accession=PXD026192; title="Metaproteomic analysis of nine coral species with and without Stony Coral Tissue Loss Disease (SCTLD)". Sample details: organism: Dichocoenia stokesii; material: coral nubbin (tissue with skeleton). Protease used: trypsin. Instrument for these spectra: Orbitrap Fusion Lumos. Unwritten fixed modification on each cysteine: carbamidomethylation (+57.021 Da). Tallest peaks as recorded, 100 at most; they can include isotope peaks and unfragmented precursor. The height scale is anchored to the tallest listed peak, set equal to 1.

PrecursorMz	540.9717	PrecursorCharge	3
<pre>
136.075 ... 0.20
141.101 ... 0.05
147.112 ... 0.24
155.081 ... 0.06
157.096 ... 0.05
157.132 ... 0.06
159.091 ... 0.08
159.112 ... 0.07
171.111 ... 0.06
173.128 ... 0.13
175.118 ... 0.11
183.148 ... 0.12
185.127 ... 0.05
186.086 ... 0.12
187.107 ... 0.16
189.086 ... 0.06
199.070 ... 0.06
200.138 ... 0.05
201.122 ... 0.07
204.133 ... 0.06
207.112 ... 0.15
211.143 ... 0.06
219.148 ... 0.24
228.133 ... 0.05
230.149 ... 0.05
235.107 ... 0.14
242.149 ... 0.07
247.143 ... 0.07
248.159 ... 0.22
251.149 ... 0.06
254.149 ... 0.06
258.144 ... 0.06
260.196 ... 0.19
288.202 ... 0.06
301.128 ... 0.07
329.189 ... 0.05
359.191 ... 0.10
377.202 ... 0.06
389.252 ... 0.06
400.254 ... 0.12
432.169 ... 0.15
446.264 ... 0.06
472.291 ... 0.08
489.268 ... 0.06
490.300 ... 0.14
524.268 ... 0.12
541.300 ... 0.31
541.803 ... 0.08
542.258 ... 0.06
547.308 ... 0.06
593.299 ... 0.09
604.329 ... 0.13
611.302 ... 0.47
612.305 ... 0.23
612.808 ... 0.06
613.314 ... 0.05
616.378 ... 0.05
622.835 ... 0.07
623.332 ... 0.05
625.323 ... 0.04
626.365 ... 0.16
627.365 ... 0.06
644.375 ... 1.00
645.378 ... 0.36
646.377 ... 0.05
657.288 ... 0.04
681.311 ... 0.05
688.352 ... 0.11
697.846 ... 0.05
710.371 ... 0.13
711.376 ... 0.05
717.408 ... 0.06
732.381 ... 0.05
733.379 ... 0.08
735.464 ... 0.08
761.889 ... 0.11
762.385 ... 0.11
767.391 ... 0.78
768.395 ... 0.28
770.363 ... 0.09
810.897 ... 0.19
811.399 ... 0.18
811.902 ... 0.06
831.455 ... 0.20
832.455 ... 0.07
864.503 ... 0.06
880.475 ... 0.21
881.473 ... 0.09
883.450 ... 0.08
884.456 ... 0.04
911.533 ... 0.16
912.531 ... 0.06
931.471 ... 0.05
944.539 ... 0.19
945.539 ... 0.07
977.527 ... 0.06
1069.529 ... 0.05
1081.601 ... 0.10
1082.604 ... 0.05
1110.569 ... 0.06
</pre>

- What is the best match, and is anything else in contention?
  KLFTPGPLGVSFETK (99%)

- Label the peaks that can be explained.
  147.112 y1, 248.159 y2, 377.202 y3, 524.268 y4, 611.302 y5, 710.371 y6, 767.391 y7, 880.475 y8, 977.527 y9, 489.268 y9++, 389.252 b3, 490.300 b4, 644.375 b6, 911.533 b9, 230.149 y2-H2O, 359.191 y3-H2O, 472.291 b4-H2O, 626.365 b6-H2O, 616.378 a6, 155.081 PG internal, 157.096 GV internal, 159.112 VS-CO internal, 171.111 LG internal, 183.148 PL-CO internal, 187.107 VS internal, 207.112 SF-CO internal, 211.143 PL internal, 235.107 SF internal, 612.305 y5 isotope, 613.314 y5 2nd isotope, 627.365 b6-H2O isotope, 645.378 b6 isotope, 646.377 b6 2nd isotope, 711.376 y6 isotope, 768.395 y7 isotope, 881.473 y8 isotope, 912.531 b9 isotope